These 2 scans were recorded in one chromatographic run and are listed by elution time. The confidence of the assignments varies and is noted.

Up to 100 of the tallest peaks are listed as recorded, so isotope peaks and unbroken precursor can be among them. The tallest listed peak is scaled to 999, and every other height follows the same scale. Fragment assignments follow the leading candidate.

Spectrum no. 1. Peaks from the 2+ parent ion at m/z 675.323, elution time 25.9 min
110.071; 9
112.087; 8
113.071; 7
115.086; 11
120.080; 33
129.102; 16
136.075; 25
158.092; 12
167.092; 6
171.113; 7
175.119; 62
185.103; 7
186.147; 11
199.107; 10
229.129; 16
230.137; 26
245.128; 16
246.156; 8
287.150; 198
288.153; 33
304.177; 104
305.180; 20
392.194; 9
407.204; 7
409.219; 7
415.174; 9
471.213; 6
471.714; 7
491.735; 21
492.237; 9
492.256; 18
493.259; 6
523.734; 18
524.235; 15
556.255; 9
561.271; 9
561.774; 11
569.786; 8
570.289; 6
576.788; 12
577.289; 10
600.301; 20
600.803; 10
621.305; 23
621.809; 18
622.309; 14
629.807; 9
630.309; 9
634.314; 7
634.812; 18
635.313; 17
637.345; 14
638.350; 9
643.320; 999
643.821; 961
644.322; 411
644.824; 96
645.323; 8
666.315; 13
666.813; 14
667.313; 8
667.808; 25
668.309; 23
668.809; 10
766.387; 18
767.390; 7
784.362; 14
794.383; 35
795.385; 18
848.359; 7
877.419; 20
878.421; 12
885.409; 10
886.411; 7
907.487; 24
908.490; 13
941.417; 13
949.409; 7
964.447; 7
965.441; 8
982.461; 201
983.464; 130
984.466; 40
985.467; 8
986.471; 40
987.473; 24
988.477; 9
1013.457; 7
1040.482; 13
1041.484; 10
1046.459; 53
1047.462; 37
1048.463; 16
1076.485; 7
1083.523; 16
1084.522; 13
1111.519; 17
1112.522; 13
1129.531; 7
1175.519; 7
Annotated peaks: -
Candidate peptides: no peptide assigned

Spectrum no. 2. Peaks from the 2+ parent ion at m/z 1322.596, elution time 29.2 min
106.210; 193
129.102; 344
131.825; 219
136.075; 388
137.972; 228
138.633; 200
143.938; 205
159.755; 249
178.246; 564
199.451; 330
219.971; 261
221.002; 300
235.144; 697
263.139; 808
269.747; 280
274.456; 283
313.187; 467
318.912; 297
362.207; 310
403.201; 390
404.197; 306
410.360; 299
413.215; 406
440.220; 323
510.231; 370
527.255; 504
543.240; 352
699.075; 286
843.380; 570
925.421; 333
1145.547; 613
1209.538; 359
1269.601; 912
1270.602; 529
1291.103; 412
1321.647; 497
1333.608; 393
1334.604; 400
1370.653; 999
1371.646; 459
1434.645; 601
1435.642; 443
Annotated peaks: -
Candidate peptides: unidentified
Some peaks fit a peptide that may have been co-isolated: YVVM[Oxidation]SAPSKDDTPM[Oxidation]FVC[Carbamidomethyl]GVNHEK (2+), giving b2 263.139, b3 362.207, y3 413.215, y4 527.255, y7 843.380, b11 1209.538, y11 1333.608, y12 1434.645

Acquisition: This sample is of Prevotella intermedia ATCC 25611 = DSM 20706 origin. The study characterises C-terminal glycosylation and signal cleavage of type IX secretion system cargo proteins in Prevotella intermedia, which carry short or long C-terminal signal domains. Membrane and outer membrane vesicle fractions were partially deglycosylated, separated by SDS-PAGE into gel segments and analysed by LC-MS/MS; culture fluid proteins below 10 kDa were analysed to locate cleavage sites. Sample conditions: strain: ATCC 25611; medium: brain-heart infusion and tryptic soy broth with hemin, vitamin K and cysteine; time: 24 h growth. Enzyme: trypsin. Data were collected on Orbitrap Fusion Lumos.